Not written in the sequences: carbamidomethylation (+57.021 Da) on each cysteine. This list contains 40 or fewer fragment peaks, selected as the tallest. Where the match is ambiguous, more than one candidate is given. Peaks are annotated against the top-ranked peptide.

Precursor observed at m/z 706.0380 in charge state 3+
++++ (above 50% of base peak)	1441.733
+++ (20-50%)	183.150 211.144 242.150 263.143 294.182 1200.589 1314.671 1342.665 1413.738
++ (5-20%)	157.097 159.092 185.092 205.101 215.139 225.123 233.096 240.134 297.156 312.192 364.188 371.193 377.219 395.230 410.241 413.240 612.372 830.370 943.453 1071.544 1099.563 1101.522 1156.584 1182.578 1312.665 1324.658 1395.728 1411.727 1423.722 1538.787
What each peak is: [(263.143, "y2"), (364.188, "y3"), (242.150, "b2"), (371.193, "b3"), (612.372, "b5"), (1099.563, "b9"), (1156.584, "b10"), (1342.665, "b11"), (1441.733, "b12"), (1538.787, "b13"), (225.123, "b2-NH3"), (1324.658, "b11-H2O"), (1423.722, "b12-H2O"), (1314.671, "a11"), (1413.738, "a12"), (183.150, "int PI-CO"), (205.101, "int TM-CO"), (211.144, "int PI"), (215.139, "int IT"), (233.096, "int TM"), (294.182, "int PIT-H2O"), (312.192, "int PIT"), (413.240, "int PITT"), (159.092, "immonium W")]
Rank 1: LQEKLKEDDGWVPITTML (high)
Theoretical neutral mass: 2115.0922 Da; Intensity explained: 75%; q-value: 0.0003; Source protein: Lupus La protein (ssb-1, O01806); Residues: 35-52; Taxon: Caenorhabditis elegans; Observed mass: 2115.092 Da

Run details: The biological material was derived from Caenorhabditis elegans. The sample: strain: syp-4::ha(ie29); gfp::cosa-1(meIs8); genotype: HA-tagged SYP-4, GFP-tagged COSA-1; material: meiotic nuclei from germline; time: young adult (48 hours after L1); medium: peptone-enriched nematode growth medium with E. coli OP50; treatment: bait: anti-HA antibody (SYP-4::HA); extract: anti-HA immunoprecipitation, in-gel digestion. Digestion was done with chymotrypsin.